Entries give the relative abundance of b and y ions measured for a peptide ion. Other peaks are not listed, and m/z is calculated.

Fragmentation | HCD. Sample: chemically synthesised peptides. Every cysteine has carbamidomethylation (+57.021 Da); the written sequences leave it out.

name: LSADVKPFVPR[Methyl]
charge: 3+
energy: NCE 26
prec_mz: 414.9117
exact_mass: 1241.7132
189.135 | 2 [y1]
201.123 | 12 [b2]
286.187 | 8 [y2]
315.192 | 11 [y5++]
379.240 | 13 [y6++]
385.256 | 2 [y3]
387.187 | 2 [b4]
428.774 | 11 [y7++]
486.287 | 10 [y8++]
521.806 | 37 [y9++]
532.324 | 4 [y4]
565.322 | 84 [y10++]
629.377 | 100 [y5]
757.472 | 10 [y6]
856.540 | 1 [y7]
971.567 | 1 [y8]

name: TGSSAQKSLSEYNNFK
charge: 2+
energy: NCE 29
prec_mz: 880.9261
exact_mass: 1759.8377
147.113 | 20 [y1]
294.181 | 34 [y2]
408.224 | 13 [y3]
522.267 | 14 [y4]
532.236 | 13 [b6]
685.330 | 16 [y5]
714.859 | 16 [y12++]
758.376 | 12 [y13++]
807.873 | 13 [b15++]
860.447 | 13 [b9]
901.405 | 44 [y7]
1014.489 | 16 [y8]
1076.522 | 12 [b11]
1101.521 | 100 [y9]
1229.616 | 53 [y10]
1357.675 | 13 [y11]

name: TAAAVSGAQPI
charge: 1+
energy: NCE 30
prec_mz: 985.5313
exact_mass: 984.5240
132.102 | 12 [y1]
173.092 | 7 [b2]
229.155 | 52 [y2]
244.129 | 30 [b3]
315.166 | 100 [b4]
357.213 | 11 [y3]
414.235 | 47 [b5]
501.267 | 13 [b6]
558.288 | 22 [b7]
629.325 | 35 [b8]
757.384 | 21 [b9]